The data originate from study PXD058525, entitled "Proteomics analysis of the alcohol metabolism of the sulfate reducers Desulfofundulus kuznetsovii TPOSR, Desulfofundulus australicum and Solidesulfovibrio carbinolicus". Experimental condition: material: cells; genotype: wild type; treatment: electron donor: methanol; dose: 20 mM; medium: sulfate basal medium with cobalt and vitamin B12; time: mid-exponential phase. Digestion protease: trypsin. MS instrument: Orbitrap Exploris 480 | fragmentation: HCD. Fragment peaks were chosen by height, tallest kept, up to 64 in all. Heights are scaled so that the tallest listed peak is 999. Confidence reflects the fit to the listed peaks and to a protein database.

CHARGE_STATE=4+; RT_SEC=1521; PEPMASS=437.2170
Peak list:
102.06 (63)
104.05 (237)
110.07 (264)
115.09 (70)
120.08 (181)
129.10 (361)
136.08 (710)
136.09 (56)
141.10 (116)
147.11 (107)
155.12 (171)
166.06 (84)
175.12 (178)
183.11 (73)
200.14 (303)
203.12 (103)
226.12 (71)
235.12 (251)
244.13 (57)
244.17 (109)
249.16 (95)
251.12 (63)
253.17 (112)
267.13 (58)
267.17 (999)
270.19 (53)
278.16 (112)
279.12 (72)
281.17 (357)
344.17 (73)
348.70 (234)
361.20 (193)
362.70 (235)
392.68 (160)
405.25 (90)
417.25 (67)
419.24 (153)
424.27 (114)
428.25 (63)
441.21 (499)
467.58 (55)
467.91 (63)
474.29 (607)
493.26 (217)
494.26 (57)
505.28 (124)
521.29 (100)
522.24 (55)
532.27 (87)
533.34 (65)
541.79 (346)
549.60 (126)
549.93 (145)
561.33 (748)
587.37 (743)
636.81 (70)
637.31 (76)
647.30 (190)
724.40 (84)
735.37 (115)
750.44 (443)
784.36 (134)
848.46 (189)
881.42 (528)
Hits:
  VMDKFMIPHDDIER: firm
Modified residues: none | Precursor mass error: +6.4 ppm | Matched intensity: 26% | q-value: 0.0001 | Source protein: Potassium transporter KefB (C3Y92_12850, A0A4P6HMW6) | Location: 534-547
Labelled peaks:
102.06,immonium E
104.05,immonium M
110.07,immonium H
120.08,immonium F
175.12,y1
203.12,a2
392.68,y6++
417.25,y3
441.21,y7++
467.58,y11+++
467.91,y11+++ 13C
522.24,internal MDKF
532.27,y4
549.60,y13+++
549.93,y13+++ 13C
636.81,y10++
637.31,y10++ 13C
647.30,y5
784.36,y6
881.42,y7
Probable co-eluting peptide: LRPGHYLLWR/3 at m/z 437.59, with b2 270.19, y2 361.20, b4 424.27, y3 474.29, b5 561.33, y4 587.37, y5 750.44